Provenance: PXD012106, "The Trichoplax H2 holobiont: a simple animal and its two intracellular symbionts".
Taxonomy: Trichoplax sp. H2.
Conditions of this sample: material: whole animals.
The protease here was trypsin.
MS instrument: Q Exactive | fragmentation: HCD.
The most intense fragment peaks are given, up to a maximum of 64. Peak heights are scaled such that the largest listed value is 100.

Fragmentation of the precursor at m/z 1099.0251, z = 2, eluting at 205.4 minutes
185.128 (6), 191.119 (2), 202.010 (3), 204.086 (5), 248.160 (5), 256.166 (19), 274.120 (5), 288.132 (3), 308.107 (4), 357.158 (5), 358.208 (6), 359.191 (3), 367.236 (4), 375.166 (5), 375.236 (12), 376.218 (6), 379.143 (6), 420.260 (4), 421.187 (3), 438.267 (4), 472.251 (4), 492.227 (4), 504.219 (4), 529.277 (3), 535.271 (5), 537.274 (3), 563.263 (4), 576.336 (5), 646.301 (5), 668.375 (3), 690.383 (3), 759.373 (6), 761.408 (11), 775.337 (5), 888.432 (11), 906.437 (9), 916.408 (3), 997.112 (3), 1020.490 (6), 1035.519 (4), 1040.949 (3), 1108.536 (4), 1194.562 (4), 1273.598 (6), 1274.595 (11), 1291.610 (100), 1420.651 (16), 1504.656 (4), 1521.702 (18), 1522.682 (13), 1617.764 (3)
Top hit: LAAFC(cam)LTEPSSGSDANSIQTK
How sure: firm
Competing matches: none found
Mods: carbamidomethylation on C5
Chemical formula: C92H149N25O35S
Calculated monoisotopic mass: 2196.0369 Da
Mass error: -0.6 ppm
Matched intensity: 76%
Bonds covered: 13 of 20
Measured neutral mass: 2196.036 Da
Order not fixed by the main ion series: L1-A2, F4-C5, G12-D14, S17-I18, T20-K21
Peak annotations: 185.128 (b2); 248.160 (y2); 256.166 (b3); 274.120 (int C(cam)L); 308.107 (int FC(cam)); 357.158 (int C(cam)LT-H2O); 358.208 (y3-H2O); 359.191 (y3-NH3); 375.166 (int C(cam)LT); 376.218 (y3); 379.143 (int AFC(cam)); 421.187 (int FC(cam)L); 492.227 (int AFC(cam)L); 535.271 (a5); 563.263 (b5); 576.336 (y5); 646.301 (y13++); 690.383 (y6); 761.408 (y7); 888.432 (b8-H2O); 906.437 (b8); 1020.490 (y10); 1194.562 (y12); 1273.598 (y13-H2O); 1274.595 (y13-NH3); 1291.610 (y13); 1420.651 (y14); 1504.656 (y15-NH3); 1521.702 (y15); 1617.764 (y16-NH3)